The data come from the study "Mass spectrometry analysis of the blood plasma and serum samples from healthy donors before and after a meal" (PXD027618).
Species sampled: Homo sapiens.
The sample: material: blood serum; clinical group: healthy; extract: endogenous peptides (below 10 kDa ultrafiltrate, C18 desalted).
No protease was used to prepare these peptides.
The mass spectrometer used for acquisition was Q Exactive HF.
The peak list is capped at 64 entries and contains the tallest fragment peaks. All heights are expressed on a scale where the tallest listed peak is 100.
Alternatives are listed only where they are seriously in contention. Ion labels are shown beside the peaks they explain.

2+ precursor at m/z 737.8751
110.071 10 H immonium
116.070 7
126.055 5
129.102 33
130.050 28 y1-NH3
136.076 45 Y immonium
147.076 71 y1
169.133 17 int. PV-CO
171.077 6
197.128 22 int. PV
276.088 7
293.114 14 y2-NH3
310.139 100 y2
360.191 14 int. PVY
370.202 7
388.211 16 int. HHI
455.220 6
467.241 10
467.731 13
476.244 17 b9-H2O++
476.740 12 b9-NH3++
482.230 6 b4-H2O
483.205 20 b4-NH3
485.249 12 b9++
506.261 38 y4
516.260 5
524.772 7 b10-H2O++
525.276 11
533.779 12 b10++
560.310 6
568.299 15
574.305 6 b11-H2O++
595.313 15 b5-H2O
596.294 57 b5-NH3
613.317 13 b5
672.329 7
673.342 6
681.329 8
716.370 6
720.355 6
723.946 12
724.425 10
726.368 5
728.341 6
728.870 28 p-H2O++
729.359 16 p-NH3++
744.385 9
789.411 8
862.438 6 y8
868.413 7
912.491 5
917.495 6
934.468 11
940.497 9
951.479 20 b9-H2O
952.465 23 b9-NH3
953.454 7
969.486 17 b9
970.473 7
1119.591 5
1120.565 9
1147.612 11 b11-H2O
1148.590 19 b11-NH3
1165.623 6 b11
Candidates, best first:
1) QPHHIPTSAPVYQ (90%)
Chemical formula: C67H99N19O19
Intensity explained: 71%
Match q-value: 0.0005
From protein: LIM and SH3 domain protein 1 (LASP1, Q14847)
Protein positions: 160-172
Protein's organism: Homo sapiens
Measured neutral mass: 1473.736 Da